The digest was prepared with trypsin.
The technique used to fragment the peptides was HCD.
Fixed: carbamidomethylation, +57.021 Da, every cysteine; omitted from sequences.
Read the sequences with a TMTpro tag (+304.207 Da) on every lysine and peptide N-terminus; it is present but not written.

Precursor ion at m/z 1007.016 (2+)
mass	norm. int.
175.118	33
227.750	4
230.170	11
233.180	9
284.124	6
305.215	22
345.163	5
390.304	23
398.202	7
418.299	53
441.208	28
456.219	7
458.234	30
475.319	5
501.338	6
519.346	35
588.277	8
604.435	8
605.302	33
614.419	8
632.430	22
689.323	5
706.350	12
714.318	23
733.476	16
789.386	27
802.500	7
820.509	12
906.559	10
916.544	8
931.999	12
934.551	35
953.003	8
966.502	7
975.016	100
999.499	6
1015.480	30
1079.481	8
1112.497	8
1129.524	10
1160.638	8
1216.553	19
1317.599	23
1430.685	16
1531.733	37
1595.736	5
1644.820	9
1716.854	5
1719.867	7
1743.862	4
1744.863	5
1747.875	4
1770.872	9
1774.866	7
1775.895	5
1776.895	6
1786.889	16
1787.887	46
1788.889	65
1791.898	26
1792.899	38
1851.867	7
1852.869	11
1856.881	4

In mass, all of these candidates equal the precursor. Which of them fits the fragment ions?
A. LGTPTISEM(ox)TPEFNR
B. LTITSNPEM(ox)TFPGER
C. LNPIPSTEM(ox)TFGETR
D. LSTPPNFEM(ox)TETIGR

B - LTITSNPEM(ox)TFPGER.

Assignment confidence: 99%
Peaks accounted for: 175.118 y1, 284.124 int. PGE, 305.215 cleaved tag, 390.304 a1, 418.299 b1, 441.208 y4-NH3, 458.234 y4, 501.338 b2-H2O, 519.346 b2, 588.277 y5-NH3, 604.435 a3, 605.302 y5, 614.419 b3-H2O, 632.430 b3, 689.323 y6-NH3, 706.350 y6, 733.476 b4, 789.386 y7-CH4SO, 802.500 b5-H2O, 820.509 b5, 906.559 a6, 916.544 b6-H2O, 934.551 b6, 975.016 prec-CH4SO++, 1015.480 y9-CH4SO, 1079.481 y9, 1129.524 y10-CH4SO, 1160.638 b8, 1216.553 y11-CH4SO, 1317.599 y12-CH4SO, 1430.685 y13-CH4SO, 1531.733 y14-CH4SO, 1595.736 y14